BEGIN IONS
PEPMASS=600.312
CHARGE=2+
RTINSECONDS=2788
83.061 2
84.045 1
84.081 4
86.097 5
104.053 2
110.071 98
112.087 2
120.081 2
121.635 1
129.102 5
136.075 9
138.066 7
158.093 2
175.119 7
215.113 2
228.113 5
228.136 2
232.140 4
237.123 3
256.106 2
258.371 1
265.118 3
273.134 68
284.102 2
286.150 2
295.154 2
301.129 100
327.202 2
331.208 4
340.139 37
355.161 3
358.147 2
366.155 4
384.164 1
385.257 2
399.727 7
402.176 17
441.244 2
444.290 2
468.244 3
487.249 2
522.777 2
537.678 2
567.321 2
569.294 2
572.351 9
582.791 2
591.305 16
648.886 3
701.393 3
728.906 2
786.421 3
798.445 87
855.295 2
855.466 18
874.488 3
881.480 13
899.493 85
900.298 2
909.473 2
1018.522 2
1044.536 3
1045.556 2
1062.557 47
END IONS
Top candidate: HYTPEQLVGR
ID confidence: 0.99
Mods: none
Molecular formula: C53H82N16O16
Monoisotopic mass: 1198.6095 Da
Matched intensity: 82%
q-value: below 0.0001
Source protein: Methionine--tRNA ligase (metG, A0ABM5M3D2)
Location: 608-617
Protein's organism: Bacillus atrophaeus
Order taken from the database: none
Labelled peaks:
m/z 175.12: y1+
m/z 232.14: y2+
m/z 331.21: y3+
m/z 444.29: y4+
m/z 572.35: y5+
m/z 701.39: y6+
m/z 798.45: y7+
m/z 399.73: y7++
m/z 899.49: y8+
m/z 1062.56: y9+
m/z 301.13: b2+
m/z 402.18: b3+
m/z 158.09: y1-NH3+
m/z 215.11: y2-NH3+
m/z 881.48: y8-H2O+
m/z 441.24: y8-H2O++
m/z 1044.54: y9-H2O+
m/z 522.78: y9-H2O++
m/z 384.16: b3-H2O+
m/z 273.13: a2+
m/z 591.31: parent-H2O++
m/z 237.12: internal YT-CO
m/z 265.12: internal YT
m/z 355.16: internal PEQ
m/z 468.24: internal PEQL
m/z 84.05: E-H2O immonium
m/z 86.10: L/I immonium
m/z 110.07: H immonium
m/z 112.09: R-NH3 immonium
m/z 136.08: Y immonium

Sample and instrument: Sample: Bacillus atrophaeus ATCC 9372. Conditions of this sample: strain: ATCC 9372; material: spores; extract: SDS-PAGE single band, trypsin digest. Digested with trypsin. The instrument in this experiment was Q Exactive HF.